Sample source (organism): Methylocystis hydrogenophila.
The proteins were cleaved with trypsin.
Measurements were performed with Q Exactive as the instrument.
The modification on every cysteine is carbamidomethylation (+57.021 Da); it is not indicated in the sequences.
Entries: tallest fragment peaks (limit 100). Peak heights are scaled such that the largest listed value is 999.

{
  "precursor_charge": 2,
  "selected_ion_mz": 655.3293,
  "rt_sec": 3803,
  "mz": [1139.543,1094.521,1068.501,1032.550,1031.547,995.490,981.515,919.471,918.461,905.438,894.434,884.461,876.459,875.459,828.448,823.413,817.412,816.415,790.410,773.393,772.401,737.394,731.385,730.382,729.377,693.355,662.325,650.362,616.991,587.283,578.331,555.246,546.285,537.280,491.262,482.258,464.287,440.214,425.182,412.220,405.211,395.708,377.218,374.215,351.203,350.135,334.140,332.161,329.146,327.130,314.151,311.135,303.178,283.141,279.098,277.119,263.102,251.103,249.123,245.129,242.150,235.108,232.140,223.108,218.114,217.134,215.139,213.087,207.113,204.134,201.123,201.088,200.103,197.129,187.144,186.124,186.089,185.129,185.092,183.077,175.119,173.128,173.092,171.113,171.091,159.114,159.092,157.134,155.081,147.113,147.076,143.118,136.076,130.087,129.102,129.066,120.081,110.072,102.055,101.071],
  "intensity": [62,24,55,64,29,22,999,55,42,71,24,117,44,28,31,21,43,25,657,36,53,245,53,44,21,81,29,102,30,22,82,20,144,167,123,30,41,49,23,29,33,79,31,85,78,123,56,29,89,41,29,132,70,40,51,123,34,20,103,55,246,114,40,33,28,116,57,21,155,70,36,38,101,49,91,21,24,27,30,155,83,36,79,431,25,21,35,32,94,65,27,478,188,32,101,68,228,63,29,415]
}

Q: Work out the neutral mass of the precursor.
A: 1308.644 Da, calculated as (m/z − 1.00728) × 2.

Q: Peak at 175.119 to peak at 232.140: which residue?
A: Gap 57.021: glycine (G), residue mass 57.021.

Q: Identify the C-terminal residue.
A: R = arginine.

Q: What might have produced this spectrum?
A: EAQPFSLYAAGR 99%

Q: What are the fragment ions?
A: imm Q at 101.071 | a1 at 102.055 | imm F at 120.081 | imm Y at 136.076 | a2 at 173.092 | y1 at 175.119 | b2-H2O at 183.077 | int(AAG) at 200.103 | b2 at 201.088 | y2 at 232.140 | y3 at 303.178 | b3-H2O at 311.135 | int(PFS-H2O) at 314.151 | b3 at 329.146 | int(PFS) at 332.161 | y4 at 374.215 | y9-H2O²⁺ at 482.258 | y9²⁺ at 491.262 | y5 at 537.280 | y10-H2O²⁺ at 546.285 | y6 at 650.362 | y7 at 737.394 | y8 at 884.461 | y9 at 981.515

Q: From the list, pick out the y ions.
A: y1, y2, y3, y4, y5, y6, y7, y8 and y9.

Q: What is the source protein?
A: Coenzyme PQQ synthesis protein B (pqqB, A0ABX6ELL0, Methylocystis rosea), residues 104 to 115.

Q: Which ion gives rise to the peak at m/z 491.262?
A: The peak at m/z 491.262 comes from y9²⁺, that is, the last 9 residues (PFSLYAAGR), charge 2+.

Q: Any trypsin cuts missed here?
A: None present.